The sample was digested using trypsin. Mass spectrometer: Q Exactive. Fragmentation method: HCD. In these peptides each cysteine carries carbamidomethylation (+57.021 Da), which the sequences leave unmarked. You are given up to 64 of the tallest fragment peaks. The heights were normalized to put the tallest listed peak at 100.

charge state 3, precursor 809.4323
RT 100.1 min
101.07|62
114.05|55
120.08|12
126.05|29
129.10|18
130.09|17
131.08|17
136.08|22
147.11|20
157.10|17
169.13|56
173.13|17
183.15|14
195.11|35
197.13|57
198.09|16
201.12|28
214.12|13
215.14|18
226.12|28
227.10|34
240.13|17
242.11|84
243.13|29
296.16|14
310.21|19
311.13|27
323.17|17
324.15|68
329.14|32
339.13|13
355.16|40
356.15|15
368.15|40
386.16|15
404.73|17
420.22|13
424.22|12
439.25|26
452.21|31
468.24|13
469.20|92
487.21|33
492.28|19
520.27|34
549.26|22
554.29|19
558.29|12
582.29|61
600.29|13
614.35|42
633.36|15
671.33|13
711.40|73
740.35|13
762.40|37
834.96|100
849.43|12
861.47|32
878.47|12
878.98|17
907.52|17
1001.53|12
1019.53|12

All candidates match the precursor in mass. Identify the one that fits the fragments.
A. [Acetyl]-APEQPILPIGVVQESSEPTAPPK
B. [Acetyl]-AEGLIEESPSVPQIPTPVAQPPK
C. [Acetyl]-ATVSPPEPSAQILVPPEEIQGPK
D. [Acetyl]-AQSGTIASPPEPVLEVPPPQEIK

Choice D ([Acetyl]-AQSGTIASPPEPVLEVPPPQEIK).

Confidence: 99%
Identified fragments:
- immonium Q, 101.07
- b1, 114.05
- y1-H2O, 129.10
- y1-NH3, 130.09
- y1, 147.11
- internal PV-CO, 169.13
- internal PP, 195.11
- internal PV, 197.13
- a2, 214.12
- internal TI, 215.14
- internal PQ, 226.12
- internal PE, 227.10
- b2, 242.11
- internal LE, 243.13
- internal PVL, 310.21
- b3-H2O, 311.13
- internal PPQ, 323.17
- internal PPE, 324.15
- b3, 329.14
- internal PQE, 355.16
- b4-H2O, 368.15
- b4, 386.16
- y7²⁺, 404.73
- internal PPPQ, 420.22
- internal EPVL, 439.25
- internal PPQE, 452.21
- internal PQEI, 468.24
- b5-H2O, 469.20
- b5, 487.21
- internal PPEPV, 520.27
- internal PPPQE, 549.26
- b6-H2O, 582.29
- b6, 600.29
- y5, 614.35
- internal PPEPVL, 633.36
- b7, 671.33
- y6, 711.40
- b8-H2O, 740.35
- y15²⁺, 834.96
- y16²⁺, 878.47
- y16²⁺ iso1, 878.98
- y8, 907.52
- y9-NH3, 1019.53